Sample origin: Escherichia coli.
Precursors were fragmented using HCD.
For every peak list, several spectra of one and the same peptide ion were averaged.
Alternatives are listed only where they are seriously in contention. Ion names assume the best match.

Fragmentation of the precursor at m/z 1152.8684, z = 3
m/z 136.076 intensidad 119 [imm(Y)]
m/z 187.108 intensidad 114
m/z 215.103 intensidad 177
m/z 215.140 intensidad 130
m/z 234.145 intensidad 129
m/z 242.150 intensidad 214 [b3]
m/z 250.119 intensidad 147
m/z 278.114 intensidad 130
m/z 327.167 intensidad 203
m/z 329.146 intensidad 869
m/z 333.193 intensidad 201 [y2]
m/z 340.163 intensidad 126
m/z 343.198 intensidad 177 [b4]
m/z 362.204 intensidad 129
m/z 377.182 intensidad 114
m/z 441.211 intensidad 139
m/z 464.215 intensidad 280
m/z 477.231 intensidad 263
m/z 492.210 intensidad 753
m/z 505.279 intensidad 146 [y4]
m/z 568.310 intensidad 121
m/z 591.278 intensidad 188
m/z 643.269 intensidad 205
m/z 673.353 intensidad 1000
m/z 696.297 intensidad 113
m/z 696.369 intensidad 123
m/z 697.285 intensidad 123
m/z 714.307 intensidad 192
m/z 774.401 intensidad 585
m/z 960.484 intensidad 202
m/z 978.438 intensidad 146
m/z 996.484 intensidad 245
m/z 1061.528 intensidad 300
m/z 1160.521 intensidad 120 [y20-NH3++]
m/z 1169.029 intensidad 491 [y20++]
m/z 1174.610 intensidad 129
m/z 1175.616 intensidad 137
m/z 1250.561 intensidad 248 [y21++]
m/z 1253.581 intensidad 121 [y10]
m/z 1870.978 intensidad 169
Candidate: GAITSGELDIYPEYTGNGAFFFKDENDTAWK (probable, 90%)
Chemical formula: C158H222N36O52; Calculated monoisotopic mass: 3455.5834 Da